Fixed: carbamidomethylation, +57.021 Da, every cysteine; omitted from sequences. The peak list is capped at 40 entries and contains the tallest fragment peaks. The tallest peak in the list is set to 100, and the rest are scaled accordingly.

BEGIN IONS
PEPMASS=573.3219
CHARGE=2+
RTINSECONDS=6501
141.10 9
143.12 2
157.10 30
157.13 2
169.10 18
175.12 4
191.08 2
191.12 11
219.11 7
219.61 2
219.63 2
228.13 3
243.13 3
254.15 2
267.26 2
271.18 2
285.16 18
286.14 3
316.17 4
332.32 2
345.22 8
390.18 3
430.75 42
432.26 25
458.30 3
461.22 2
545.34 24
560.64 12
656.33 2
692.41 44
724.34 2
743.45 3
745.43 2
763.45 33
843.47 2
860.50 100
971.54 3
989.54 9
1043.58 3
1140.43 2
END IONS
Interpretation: (+43.01)-LEPAFLSGLR (prob. 0.99)
PTMs: carbamylation on the N-terminus
Formula: C52H84N14O15
Precursor mass error: +4.5 ppm
Matched intensity: 83%
Protein match: Transformation/transcription domain-associated protein (TRRAP, Q9Y4A5)
Residues: 2439-2448
Species: Homo sapiens
Neutral mass: 1144.629 Da
Stretches of unproven order: G8-L9
Assignments: 175.12: y1, 345.22: y3, 432.26: y4, 545.34: y5, 692.41: y6, 763.45: y7, 860.50: y8, 430.75: y8 2+, 989.54: y9, 157.10: b1, 286.14: b2, 271.18: y2-NH3, 745.43: y7-H2O, 843.47: y8-NH3, 141.10: internal-PA-CO, 169.10: internal-PA, 191.12: internal-AF-CO, 219.11: internal-AF, 316.17: internal-PAF

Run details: The sample material stems from Homo sapiens. Conditions of this sample: strain: NB4; material: cells; medium: RPMI-1640; method: label-free nanoLC-MS/MS, Q Exactive, Top10 HCD. Peptides were produced with trypsin as the protease. Fragmented by HCD.